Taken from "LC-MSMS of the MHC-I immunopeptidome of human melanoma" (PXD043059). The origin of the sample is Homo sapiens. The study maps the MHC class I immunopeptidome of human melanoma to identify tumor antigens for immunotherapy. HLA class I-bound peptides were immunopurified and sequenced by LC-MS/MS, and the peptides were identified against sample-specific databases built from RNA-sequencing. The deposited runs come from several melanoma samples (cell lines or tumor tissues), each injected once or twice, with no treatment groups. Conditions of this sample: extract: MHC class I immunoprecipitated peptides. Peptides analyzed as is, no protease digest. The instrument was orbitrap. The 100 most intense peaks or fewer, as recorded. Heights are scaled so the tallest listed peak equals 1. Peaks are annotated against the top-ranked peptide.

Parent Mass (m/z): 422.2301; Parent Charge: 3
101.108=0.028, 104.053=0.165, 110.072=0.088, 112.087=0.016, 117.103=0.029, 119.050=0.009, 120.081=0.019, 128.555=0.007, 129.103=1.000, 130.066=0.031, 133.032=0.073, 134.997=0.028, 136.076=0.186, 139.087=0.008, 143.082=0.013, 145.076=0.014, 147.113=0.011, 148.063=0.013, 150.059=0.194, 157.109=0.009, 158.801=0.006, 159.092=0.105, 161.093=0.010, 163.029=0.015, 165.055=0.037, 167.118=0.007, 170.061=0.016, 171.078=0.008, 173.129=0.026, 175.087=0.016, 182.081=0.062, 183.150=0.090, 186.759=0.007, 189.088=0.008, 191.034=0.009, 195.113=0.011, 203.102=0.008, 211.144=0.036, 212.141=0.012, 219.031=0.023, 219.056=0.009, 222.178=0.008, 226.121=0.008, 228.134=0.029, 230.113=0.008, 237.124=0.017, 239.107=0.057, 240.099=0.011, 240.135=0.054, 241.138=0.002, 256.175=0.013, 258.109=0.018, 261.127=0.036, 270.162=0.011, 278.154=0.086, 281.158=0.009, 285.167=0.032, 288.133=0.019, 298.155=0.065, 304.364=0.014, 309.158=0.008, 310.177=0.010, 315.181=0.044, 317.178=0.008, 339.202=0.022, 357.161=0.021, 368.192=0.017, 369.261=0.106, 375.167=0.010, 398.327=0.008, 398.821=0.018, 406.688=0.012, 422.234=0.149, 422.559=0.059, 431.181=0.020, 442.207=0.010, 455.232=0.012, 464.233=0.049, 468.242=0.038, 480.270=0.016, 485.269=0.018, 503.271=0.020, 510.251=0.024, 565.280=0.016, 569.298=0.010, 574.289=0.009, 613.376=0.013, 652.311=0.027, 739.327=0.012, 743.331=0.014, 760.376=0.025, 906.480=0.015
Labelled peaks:
y1 +M	150.059
y2 +K	278.154
y3 +W	464.233
y4 +T	565.280
y5 +S	652.311
y7 2+ +EK	455.232
b4	485.269
b5 +K	613.376
y2-NH3	261.127
y8-H2O 2+	510.251
b2-NH3	211.144
b3-NH3	339.202
b4-NH3	468.242
a1	101.108
STW internal	375.167
imm. M	104.053
imm. W	159.092
Likeliest peptide: KVQEKSTWKM
Estimated probability: 99%
Modified residues: none; Molecular formula: C56H93N15O16S; Monoisotopic mass: 1263.6645 Da; Share of listed intensity explained: 23%; Cleavages seen: 7 of 9; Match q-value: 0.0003; Protein: SNF-related serine/threonine-protein kinase (SNRK, Q9NRH2); Protein positions: 678-687; Taxon: Homo sapiens; Neutral mass: 1263.668 Da